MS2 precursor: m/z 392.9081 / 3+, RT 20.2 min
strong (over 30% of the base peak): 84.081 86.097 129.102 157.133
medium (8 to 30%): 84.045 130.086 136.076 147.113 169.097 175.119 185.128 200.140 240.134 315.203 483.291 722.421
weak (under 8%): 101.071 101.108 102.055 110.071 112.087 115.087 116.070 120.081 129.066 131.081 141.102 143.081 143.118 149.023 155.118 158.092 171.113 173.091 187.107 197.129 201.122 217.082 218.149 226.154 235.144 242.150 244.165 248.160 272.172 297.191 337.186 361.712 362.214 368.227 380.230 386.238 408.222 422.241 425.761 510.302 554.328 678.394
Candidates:
1. ALAAKPAAPAPAK (prob. 0.99)
Elemental formula: C54H93N15O14
Calculated monoisotopic mass: 1175.7026 Da
Intensity explained: 82%
Neutral mass: 1175.702 Da
Stretches of unproven order: A1-L2, P6-A7
Assigned peaks:
m/z 84.081: imm. K-NH3
m/z 86.097: imm. L/I
m/z 101.108: imm. K
m/z 115.087: internal AA-CO
m/z 129.102: y1-H2O
m/z 130.086: y1-NH3
m/z 141.102: internal PA-CO
m/z 143.081: internal AA
m/z 147.113: y1
m/z 157.133: a2
m/z 169.097: internal PA
m/z 185.128: b2
m/z 200.140: y2-H2O
m/z 201.122: y2-NH3
m/z 218.149: y2
m/z 226.154: internal KP
m/z 240.134: internal PAA
m/z 242.150: y5(2+)
m/z 297.191: y3-H2O
m/z 315.203: y3
m/z 337.186: internal PAAP
m/z 361.712: y8(2+)
m/z 368.227: y4-H2O
m/z 386.238: y4
m/z 408.222: internal PAAPA
m/z 425.761: y9(2+)
m/z 483.291: y5
m/z 554.328: y6
m/z 722.421: y8

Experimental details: Sample source (organism): Phaeocystis antarctica. Protein cleavage by trypsin. The spectra were recorded on Q Exactive.